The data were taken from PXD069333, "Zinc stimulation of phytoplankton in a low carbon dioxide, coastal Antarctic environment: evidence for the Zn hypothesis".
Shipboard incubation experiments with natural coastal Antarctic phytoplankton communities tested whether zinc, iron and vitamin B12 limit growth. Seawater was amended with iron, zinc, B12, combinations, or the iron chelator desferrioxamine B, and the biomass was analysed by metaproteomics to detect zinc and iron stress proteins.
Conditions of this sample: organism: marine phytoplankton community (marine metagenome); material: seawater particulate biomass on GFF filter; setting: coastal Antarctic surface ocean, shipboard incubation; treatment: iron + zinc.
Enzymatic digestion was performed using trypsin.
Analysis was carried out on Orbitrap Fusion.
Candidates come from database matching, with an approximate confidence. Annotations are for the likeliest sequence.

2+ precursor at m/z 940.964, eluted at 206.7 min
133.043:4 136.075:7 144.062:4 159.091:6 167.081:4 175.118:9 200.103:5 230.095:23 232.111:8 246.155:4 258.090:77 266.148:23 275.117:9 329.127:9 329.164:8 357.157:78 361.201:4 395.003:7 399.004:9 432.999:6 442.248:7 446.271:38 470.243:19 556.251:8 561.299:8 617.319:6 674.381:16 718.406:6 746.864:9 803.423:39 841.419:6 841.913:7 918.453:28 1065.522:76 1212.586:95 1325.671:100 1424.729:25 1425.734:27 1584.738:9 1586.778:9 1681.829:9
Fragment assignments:
mz,ion
133.043,C(cam) immonium
175.118,y_1
200.103,b_3
230.095,int PC[Carbamidomethyl]-CO
246.155,y_2
258.090,int PC[Carbamidomethyl]
329.127,int APC[Carbamidomethyl]
357.157,int PC[Carbamidomethyl]V
446.271,y_4
470.243,int PC[Carbamidomethyl]VL
556.251,b_6
561.299,y_5
674.381,y_6
803.423,y_7
841.419,y_14 2+
841.913,y_14 2+ M+1
918.453,y_8
1065.522,y_9
1212.586,y_10
1325.671,y_11
1424.729,y_12
1425.734,y_12 M+1
1681.829,y_14
Interpretation: GAAPC[Carbamidomethyl]VLFFDELDSIAR [99%]
Modifications: carbamidomethylation on C5 | Theoretical neutral mass: 1879.9138 Da | Observed mass: 1879.913 Da | Residues the ladder does not order: G1-A3, P4-C5, S14-I15